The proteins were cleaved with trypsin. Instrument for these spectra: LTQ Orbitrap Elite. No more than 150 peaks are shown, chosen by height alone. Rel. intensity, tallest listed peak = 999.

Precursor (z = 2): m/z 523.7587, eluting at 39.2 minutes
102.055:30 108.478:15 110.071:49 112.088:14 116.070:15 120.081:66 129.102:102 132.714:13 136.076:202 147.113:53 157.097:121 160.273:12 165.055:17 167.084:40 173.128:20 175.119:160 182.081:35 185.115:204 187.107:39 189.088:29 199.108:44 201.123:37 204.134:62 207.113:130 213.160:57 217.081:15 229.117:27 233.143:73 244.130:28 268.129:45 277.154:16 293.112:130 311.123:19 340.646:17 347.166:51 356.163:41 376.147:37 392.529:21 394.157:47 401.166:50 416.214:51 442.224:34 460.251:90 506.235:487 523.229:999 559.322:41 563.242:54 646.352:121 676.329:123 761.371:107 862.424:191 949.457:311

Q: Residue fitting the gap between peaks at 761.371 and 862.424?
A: They sit 101.053 apart, and that matches threonine (T) (residue mass 101.048).

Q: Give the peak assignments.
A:
175.12,y1+
347.17,y3+
460.25,y4+
559.32,y5+
646.35,y6+
761.37,y7+
862.42,y8+
949.46,y9+
401.17,b4+
167.08,b2-H2O+
268.13,b3-H2O+
157.10,a2+
112.09,imm(R-NH3)

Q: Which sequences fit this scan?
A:
#1 PSTDSVLGDR	confident

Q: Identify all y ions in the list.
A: y1, y3, y4, y5, y6, y7, y8 and y9.

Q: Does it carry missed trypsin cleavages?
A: None were missed.

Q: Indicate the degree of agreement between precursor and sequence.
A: Computed m/z 523.7593, giving -1.1 ppm error.

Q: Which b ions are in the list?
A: b4.